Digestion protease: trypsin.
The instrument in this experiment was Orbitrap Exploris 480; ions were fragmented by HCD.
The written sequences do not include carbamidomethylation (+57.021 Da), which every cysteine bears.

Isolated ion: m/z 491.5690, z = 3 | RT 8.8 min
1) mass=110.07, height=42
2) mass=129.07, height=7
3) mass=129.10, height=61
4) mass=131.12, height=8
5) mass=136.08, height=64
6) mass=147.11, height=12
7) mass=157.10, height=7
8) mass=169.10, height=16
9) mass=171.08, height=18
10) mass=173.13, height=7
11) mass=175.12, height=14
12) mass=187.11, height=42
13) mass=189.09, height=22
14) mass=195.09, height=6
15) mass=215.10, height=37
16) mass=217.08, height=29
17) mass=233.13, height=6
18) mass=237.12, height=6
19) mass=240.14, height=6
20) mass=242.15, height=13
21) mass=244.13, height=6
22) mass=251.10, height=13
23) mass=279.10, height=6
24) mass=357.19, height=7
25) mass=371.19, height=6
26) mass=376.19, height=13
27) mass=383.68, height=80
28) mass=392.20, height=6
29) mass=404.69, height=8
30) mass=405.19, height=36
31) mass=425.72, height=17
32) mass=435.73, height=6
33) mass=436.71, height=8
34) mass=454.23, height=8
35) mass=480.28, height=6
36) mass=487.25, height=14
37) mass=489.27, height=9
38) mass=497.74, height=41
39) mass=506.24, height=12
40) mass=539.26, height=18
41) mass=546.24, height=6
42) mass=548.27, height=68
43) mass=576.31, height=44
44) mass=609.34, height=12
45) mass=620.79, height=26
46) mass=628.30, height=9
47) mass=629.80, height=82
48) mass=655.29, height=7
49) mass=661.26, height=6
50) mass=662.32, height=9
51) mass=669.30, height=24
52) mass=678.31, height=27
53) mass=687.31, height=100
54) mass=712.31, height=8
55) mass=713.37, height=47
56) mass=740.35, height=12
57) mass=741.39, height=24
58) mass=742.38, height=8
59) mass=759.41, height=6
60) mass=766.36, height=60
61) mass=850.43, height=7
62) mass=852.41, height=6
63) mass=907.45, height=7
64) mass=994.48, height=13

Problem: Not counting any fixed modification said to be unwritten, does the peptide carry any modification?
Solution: No, none.

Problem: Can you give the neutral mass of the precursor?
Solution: Subtract 1.00728 from the m/z and multiply the result by 3: 1471.685 Da.

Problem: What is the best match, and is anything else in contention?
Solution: VDYTSGHHSISNR (confidence 99%)

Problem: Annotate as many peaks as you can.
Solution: 110.07: Imm-H, 136.08: Imm-Y, 171.08: TS-H2O internal, 175.12: y(1)+, 187.11: a(2)+, 189.09: TS internal, 195.09: GH internal, 215.10: b(2)+, 251.10: DY-CO internal, 279.10: DY internal, 357.19: y(6)++, 376.19: y(3)+, 425.72: y(7)++, 454.23: y(8)++, 497.74: y(9)++, 539.26: y(10)-H2O++, 548.27: y(10)++, 576.31: y(5)+, 620.79: y(11)-H2O++, 629.80: y(11)++, 678.31: y(12)-H2O++, 687.31: y(12)++, 713.37: y(6)+, 850.43: y(7)+, 907.45: y(8)+, 994.48: y(9)+